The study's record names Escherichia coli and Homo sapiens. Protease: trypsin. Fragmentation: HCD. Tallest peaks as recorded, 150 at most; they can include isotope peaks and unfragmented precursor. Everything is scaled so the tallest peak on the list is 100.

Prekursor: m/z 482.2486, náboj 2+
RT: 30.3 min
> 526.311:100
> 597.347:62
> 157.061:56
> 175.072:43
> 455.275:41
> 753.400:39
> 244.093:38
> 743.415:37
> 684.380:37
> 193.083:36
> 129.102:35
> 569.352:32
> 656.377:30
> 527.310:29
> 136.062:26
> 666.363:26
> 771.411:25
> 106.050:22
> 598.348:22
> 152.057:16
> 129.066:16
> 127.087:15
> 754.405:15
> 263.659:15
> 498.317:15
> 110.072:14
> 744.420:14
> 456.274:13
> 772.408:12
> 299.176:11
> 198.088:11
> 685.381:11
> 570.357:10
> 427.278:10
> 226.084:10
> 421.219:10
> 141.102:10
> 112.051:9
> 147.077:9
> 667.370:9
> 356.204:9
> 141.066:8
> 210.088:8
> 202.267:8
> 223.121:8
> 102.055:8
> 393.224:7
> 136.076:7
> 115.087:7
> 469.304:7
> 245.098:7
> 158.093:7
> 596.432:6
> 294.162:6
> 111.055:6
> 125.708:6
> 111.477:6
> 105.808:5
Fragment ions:
106.050	y1
193.083	y2
356.204	b3
455.275	b4
526.311	b5
263.659	b5 2+
597.347	b6
299.176	b6 2+
684.380	b7
771.411	b8
175.072	y2-H2O
666.363	b7-H2O
753.400	b8-H2O
427.278	a4
498.317	a5
569.352	a6
743.415	a8
456.274	b4 isotope
527.310	b5 isotope
570.357	a6 isotope
598.348	b6 isotope
667.370	b7-H2O isotope
685.381	b7 isotope
744.420	a8 isotope
754.405	b8-H2O isotope
772.408	b8 isotope
Best match: [+57.0215]-RAAVAASSSS
Probability: 0.65
Competing matches: something else 0.35